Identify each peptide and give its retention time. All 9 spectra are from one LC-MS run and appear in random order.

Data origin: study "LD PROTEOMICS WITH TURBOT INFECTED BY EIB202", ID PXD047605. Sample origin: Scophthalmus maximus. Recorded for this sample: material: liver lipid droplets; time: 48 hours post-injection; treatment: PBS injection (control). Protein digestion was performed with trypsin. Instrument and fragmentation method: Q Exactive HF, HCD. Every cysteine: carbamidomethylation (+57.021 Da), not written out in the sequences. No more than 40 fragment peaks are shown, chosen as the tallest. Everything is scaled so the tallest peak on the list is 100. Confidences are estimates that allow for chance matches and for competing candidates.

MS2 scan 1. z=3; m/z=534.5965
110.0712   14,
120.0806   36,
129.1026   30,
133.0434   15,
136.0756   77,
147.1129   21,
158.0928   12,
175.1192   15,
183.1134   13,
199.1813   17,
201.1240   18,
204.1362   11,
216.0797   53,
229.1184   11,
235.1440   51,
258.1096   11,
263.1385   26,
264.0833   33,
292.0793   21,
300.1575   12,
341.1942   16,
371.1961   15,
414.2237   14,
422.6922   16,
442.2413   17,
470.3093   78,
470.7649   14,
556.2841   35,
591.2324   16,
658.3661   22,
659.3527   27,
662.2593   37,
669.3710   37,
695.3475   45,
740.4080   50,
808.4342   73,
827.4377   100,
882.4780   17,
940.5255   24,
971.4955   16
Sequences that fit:
- CMLDAALSALNTHGK - 99%
Assignments:
110.0712   14 immonium H,
120.0806   36 ?,
129.1026   30 y1-H2O,
133.0434   15 a1,
136.0756   77 ?,
147.1129   21 y1,
158.0928   12 ?,
175.1192   15 ?,
183.1134   13 internal LS-H2O,
199.1813   17 ?,
201.1240   18 internal LS,
204.1362   11 y2,
216.0797   53 ?,
229.1184   11 internal LD,
235.1440   51 ?,
258.1096   11 internal DAA,
263.1385   26 ?,
264.0833   33 a2,
292.0793   21 b2,
300.1575   12 internal LDA,
341.1942   16 y3,
371.1961   15 internal LDAA,
414.2237   14 y8^2+,
422.6922   16 ?,
442.2413   17 y4,
470.3093   78 ?,
470.7649   14 y9^2+,
556.2841   35 y5,
591.2324   16 b5,
658.3661   22 ?,
659.3527   27 ?,
662.2593   37 b6,
669.3710   37 y6,
695.3475   45 ?,
740.4080   50 y7,
808.4342   73 ?,
827.4377   100 y8,
882.4780   17 ?,
940.5255   24 y9,
971.4955   16 ?
RT (min): 50.3

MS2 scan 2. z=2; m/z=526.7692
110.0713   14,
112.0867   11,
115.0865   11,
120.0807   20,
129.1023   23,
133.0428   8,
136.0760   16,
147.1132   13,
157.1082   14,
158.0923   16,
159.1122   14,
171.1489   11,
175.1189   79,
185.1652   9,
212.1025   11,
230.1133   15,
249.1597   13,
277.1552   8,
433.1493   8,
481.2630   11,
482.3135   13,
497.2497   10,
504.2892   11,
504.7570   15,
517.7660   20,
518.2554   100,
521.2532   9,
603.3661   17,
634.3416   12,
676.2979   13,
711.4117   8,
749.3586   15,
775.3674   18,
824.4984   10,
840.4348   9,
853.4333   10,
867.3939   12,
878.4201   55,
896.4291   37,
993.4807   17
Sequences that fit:
- RFTVVCDR - 99%
Assignments:
110.0713   14 ?,
112.0867   11 immonium R-NH3,
115.0865   11 ?,
120.0807   20 immonium F,
129.1023   23 ?,
133.0428   8 immonium C(cam),
136.0760   16 ?,
147.1132   13 ?,
157.1082   14 y1-H2O,
158.0923   16 y1-NH3,
159.1122   14 ?,
171.1489   11 ?,
175.1189   79 y1,
185.1652   9 ?,
212.1025   11 ?,
230.1133   15 ?,
249.1597   13 ?,
277.1552   8 ?,
433.1493   8 y3-NH3,
481.2630   11 ?,
482.3135   13 ?,
497.2497   10 ?,
504.2892   11 b4,
504.7570   15 ?,
517.7660   20 parent-H2O^2+,
518.2554   100 parent-NH3^2+,
521.2532   9 ?,
603.3661   17 b5,
634.3416   12 ?,
676.2979   13 ?,
711.4117   8 ?,
749.3586   15 y6,
775.3674   18 ?,
824.4984   10 ?,
840.4348   9 ?,
853.4333   10 ?,
867.3939   12 ?,
878.4201   55 b7,
896.4291   37 y7,
993.4807   17 ?
RT (min): 9.4

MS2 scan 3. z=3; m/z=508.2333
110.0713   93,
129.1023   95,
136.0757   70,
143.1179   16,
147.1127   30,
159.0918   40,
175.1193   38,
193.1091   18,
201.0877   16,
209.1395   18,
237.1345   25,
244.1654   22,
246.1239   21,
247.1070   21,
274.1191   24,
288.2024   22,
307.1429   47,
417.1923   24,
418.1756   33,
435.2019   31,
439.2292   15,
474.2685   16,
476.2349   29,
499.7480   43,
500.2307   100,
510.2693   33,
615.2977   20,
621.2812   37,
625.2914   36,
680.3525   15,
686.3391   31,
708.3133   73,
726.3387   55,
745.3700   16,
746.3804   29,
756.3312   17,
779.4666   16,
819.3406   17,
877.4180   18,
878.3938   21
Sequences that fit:
- VKEEEAESWQCK - 99%
Assignments:
110.0713   93 ?,
129.1023   95 y1-H2O,
136.0757   70 ?,
143.1179   16 ?,
147.1127   30 y1,
159.0918   40 immonium W,
175.1193   38 ?,
193.1091   18 ?,
201.0877   16 ?,
209.1395   18 ?,
237.1345   25 ?,
244.1654   22 ?,
246.1239   21 ?,
247.1070   21 ?,
274.1191   24 ?,
288.2024   22 ?,
307.1429   47 y2,
417.1923   24 y3-H2O,
418.1756   33 y3-NH3,
435.2019   31 y3,
439.2292   15 ?,
474.2685   16 ?,
476.2349   29 ?,
499.7480   43 ?,
500.2307   100 ?,
510.2693   33 ?,
615.2977   20 b5,
621.2812   37 y4,
625.2914   36 ?,
680.3525   15 ?,
686.3391   31 b6,
708.3133   73 y5,
726.3387   55 ?,
745.3700   16 ?,
746.3804   29 ?,
756.3312   17 ?,
779.4666   16 ?,
819.3406   17 y6-H2O,
877.4180   18 ?,
878.3938   21 ?
RT (min): 6.9

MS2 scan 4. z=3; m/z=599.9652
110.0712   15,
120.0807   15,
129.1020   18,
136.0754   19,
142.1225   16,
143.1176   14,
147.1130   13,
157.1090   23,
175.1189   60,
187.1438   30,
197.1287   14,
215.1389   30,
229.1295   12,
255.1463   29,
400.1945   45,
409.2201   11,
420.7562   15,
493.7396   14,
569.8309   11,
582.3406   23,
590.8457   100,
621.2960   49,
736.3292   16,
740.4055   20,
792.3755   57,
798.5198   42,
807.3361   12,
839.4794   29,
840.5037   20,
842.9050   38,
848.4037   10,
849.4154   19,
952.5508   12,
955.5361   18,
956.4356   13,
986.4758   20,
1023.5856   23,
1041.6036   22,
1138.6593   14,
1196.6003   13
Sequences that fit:
- LTGDTNPLHLDPDYAR - 99%
Assignments:
110.0712   15 immonium H,
120.0807   15 ?,
129.1020   18 ?,
136.0754   19 immonium Y,
142.1225   16 ?,
143.1176   14 ?,
147.1130   13 ?,
157.1090   23 y1-H2O,
175.1189   60 y1,
187.1438   30 a2,
197.1287   14 b2-H2O,
215.1389   30 b2,
229.1295   12 y2-NH3,
255.1463   29 ?,
400.1945   45 ?,
409.2201   11 y3,
420.7562   15 ?,
493.7396   14 y8^2+,
569.8309   11 ?,
582.3406   23 ?,
590.8457   100 ?,
621.2960   49 y5,
736.3292   16 y6,
740.4055   20 ?,
792.3755   57 y14^2+,
798.5198   42 ?,
807.3361   12 ?,
839.4794   29 ?,
840.5037   20 ?,
842.9050   38 y15^2+,
848.4037   10 ?,
849.4154   19 y7,
952.5508   12 ?,
955.5361   18 ?,
956.4356   13 ?,
986.4758   20 y8,
1023.5856   23 ?,
1041.6036   22 ?,
1138.6593   14 ?,
1196.6003   13 y10
Apparently also in the isolation window: RQDLLNVLAR [z=2] - 400.1945 b3; 740.4055 b6; 798.5198 y7; 839.4794 b7; 1041.6036 y9
RT (min): 36.4

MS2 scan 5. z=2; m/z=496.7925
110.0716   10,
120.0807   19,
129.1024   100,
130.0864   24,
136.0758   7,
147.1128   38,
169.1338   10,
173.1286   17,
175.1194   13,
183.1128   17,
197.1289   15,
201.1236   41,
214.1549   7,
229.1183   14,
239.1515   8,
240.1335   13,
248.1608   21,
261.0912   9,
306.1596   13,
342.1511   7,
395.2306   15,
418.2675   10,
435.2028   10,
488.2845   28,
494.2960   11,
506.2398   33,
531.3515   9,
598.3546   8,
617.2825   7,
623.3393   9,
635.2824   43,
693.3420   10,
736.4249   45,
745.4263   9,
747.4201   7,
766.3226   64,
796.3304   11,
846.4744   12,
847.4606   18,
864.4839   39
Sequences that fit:
- KQLEVFTK - 99%
Assignments:
110.0716   10 ?,
120.0807   19 immonium F,
129.1024   100 y1-H2O,
130.0864   24 y1-NH3,
136.0758   7 ?,
147.1128   38 y1,
169.1338   10 ?,
173.1286   17 ?,
175.1194   13 ?,
183.1128   17 ?,
197.1289   15 ?,
201.1236   41 ?,
214.1549   7 ?,
229.1183   14 ?,
239.1515   8 b2-H2O,
240.1335   13 b2-NH3,
248.1608   21 y2,
261.0912   9 ?,
306.1596   13 ?,
342.1511   7 ?,
395.2306   15 y3,
418.2675   10 ?,
435.2028   10 ?,
488.2845   28 parent-NH3^2+,
494.2960   11 y4,
506.2398   33 ?,
531.3515   9 ?,
598.3546   8 b5,
617.2825   7 ?,
623.3393   9 y5,
635.2824   43 ?,
693.3420   10 ?,
736.4249   45 y6,
745.4263   9 b6,
747.4201   7 ?,
766.3226   64 ?,
796.3304   11 ?,
846.4744   12 b7,
847.4606   18 y7-NH3,
864.4839   39 y7
Apparently also in the isolation window: EVMEAEMR [z=2] - 175.1194 y1; 229.1183 b2; 306.1596 y2; 435.2028 y3; 506.2398 y4; 635.2824 y5; 766.3226 y6
RT (min): 11.5

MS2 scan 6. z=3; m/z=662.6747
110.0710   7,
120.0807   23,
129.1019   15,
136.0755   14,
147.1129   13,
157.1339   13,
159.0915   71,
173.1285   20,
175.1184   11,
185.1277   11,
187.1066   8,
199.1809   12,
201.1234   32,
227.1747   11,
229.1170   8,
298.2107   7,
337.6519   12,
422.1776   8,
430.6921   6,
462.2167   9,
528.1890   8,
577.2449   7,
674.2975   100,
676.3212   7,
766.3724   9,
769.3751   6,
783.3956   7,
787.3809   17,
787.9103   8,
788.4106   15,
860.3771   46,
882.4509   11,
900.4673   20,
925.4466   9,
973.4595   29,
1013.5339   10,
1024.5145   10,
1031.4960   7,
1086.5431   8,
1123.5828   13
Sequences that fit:
- VSLTEEQLLLWPDDAEK - 99%
Assignments:
110.0710   7 ?,
120.0807   23 ?,
129.1019   15 y1-H2O,
136.0755   14 ?,
147.1129   13 y1,
157.1339   13 ?,
159.0915   71 immonium W,
173.1285   20 internal SL-CO,
175.1184   11 ?,
185.1277   11 ?,
187.1066   8 b2,
199.1809   12 internal LL-CO,
201.1234   32 internal SL,
227.1747   11 internal LL,
229.1170   8 ?,
298.2107   7 ?,
337.6519   12 y6^2+,
422.1776   8 y7-NH3^2+,
430.6921   6 y7^2+,
462.2167   9 y4,
528.1890   8 internal PDDAE,
577.2449   7 y5,
674.2975   100 y6,
676.3212   7 ?,
766.3724   9 ?,
769.3751   6 b7-H2O,
783.3956   7 ?,
787.3809   17 b7,
787.9103   8 ?,
788.4106   15 ?,
860.3771   46 y7,
882.4509   11 b8-H2O,
900.4673   20 b8,
925.4466   9 ?,
973.4595   29 y8,
1013.5339   10 ?,
1024.5145   10 ?,
1031.4960   7 ?,
1086.5431   8 y9,
1123.5828   13 ?
RT (min): 68.7

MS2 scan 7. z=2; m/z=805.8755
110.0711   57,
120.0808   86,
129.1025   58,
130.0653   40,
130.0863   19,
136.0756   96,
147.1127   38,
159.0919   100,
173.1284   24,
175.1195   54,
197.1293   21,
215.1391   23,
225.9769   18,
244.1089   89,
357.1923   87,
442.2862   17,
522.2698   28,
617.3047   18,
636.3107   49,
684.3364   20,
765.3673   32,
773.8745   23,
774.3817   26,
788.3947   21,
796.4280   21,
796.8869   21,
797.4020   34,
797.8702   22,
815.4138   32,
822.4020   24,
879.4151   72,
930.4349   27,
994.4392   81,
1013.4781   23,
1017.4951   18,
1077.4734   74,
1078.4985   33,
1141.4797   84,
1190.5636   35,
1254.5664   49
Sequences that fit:
- WGLLM[+15.9949]DGWNSM[+15.9949]IR - 99%
Assignments:
110.0711   57 ?,
120.0808   86 ?,
129.1025   58 ?,
130.0653   40 ?,
130.0863   19 ?,
136.0756   96 ?,
147.1127   38 ?,
159.0919   100 immonium W,
173.1284   24 ?,
175.1195   54 y1,
197.1293   21 ?,
215.1391   23 ?,
225.9769   18 ?,
244.1089   89 b2,
357.1923   87 b3,
442.2862   17 ?,
522.2698   28 y4,
617.3047   18 b5,
636.3107   49 y5,
684.3364   20 y11^2+,
765.3673   32 ?,
773.8745   23 parent-CH4SO^2+,
774.3817   26 parent-CH4SO^2+ 13C,
788.3947   21 ?,
796.4280   21 ?,
796.8869   21 parent-H2O^2+,
797.4020   34 ?,
797.8702   22 ?,
815.4138   32 y7-CH4SO,
822.4020   24 y6,
879.4151   72 y7,
930.4349   27 ?,
994.4392   81 y8,
1013.4781   23 ?,
1017.4951   18 ?,
1077.4734   74 y9-CH4SO,
1078.4985   33 ?,
1141.4797   84 y9,
1190.5636   35 y10-CH4SO,
1254.5664   49 y10
RT (min): 59.6

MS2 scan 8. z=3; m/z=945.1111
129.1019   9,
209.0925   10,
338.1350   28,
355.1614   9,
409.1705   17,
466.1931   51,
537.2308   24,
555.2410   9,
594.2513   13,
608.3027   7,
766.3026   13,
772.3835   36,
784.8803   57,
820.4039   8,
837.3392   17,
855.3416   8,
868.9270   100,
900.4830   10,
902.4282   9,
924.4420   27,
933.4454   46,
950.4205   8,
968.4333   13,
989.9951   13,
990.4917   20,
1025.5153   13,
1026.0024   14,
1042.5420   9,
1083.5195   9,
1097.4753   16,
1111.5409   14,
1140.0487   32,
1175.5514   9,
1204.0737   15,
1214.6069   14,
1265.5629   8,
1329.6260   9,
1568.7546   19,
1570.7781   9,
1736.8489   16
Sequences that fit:
- EPEAGAGGDAIEPAPAADGDAAKPEGEAAAK - 99%
Assignments:
129.1019   9 y1-H2O,
209.0925   10 b2-H2O,
338.1350   28 b3-H2O,
355.1614   9 internal PEAG,
409.1705   17 b4-H2O,
466.1931   51 b5-H2O,
537.2308   24 b6-H2O,
555.2410   9 b6,
594.2513   13 b7-H2O,
608.3027   7 ?,
766.3026   13 b9-H2O,
772.3835   36 y8,
784.8803   57 y17^2+,
820.4039   8 y18^2+,
837.3392   17 b10-H2O,
855.3416   8 b10,
868.9270   100 y19^2+,
900.4830   10 y9,
902.4282   9 ?,
924.4420   27 y20-H2O^2+,
933.4454   46 y20^2+,
950.4205   8 b11-H2O,
968.4333   13 b11,
989.9951   13 y21^2+,
990.4917   20 y21^2+ 13C,
1025.5153   13 y22^2+,
1026.0024   14 ?,
1042.5420   9 y11,
1083.5195   9 ?,
1097.4753   16 b12,
1111.5409   14 y24^2+,
1140.0487   32 y25^2+,
1175.5514   9 y26^2+,
1204.0737   15 y27^2+,
1214.6069   14 y13,
1265.5629   8 b14,
1329.6260   9 y14,
1568.7546   19 y17,
1570.7781   9 ?,
1736.8489   16 y19
RT (min): 17.7

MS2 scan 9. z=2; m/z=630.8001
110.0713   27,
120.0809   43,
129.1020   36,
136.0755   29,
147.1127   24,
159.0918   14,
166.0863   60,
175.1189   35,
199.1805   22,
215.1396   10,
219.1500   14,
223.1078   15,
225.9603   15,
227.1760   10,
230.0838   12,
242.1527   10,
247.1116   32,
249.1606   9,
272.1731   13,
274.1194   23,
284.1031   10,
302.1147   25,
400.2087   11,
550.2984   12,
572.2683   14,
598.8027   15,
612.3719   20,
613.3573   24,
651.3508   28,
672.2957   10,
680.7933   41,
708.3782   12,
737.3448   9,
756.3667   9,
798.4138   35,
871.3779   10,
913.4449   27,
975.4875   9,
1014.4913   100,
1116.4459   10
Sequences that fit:
- VM[+15.9949]TDFTVFER - 99%
Assignments:
110.0713   27 ?,
120.0809   43 immonium F,
129.1020   36 ?,
136.0755   29 ?,
147.1127   24 ?,
159.0918   14 ?,
166.0863   60 ?,
175.1189   35 y1,
199.1805   22 ?,
215.1396   10 ?,
219.1500   14 ?,
223.1078   15 ?,
225.9603   15 ?,
227.1760   10 ?,
230.0838   12 ?,
242.1527   10 ?,
247.1116   32 b2,
249.1606   9 ?,
272.1731   13 ?,
274.1194   23 ?,
284.1031   10 ?,
302.1147   25 ?,
400.2087   11 ?,
550.2984   12 y4,
572.2683   14 y9-H2O^2+,
598.8027   15 parent-CH4SO^2+,
612.3719   20 ?,
613.3573   24 ?,
651.3508   28 y5,
672.2957   10 ?,
680.7933   41 ?,
708.3782   12 ?,
737.3448   9 ?,
756.3667   9 ?,
798.4138   35 y6,
871.3779   10 ?,
913.4449   27 y7,
975.4875   9 ?,
1014.4913   100 y8,
1116.4459   10 ?
RT (min): 40.8